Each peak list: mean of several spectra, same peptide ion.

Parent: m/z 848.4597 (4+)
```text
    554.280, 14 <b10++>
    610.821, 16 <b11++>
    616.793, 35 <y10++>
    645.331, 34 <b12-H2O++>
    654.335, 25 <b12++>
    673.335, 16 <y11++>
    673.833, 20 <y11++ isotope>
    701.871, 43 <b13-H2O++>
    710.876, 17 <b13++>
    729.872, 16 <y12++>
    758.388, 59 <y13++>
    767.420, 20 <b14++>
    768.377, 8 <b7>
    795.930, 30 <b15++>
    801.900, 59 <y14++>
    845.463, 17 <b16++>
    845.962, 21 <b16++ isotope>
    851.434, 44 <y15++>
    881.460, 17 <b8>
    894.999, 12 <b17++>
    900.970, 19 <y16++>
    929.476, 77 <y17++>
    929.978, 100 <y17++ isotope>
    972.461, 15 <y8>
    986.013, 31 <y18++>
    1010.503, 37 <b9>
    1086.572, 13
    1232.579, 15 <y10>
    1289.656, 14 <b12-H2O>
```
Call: SSITHIEIEPLSILGVVSGLIPYPHHNQSPR
Posterior probability: 0.99
Calculated monoisotopic mass: 3389.8096 Da | Share of listed intensity explained: 99% | Order not shown by the fragments: S1-E7, P22-Y23, P24-R31

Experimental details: The sample under study is from Zea mays. Fragmentation method: CID.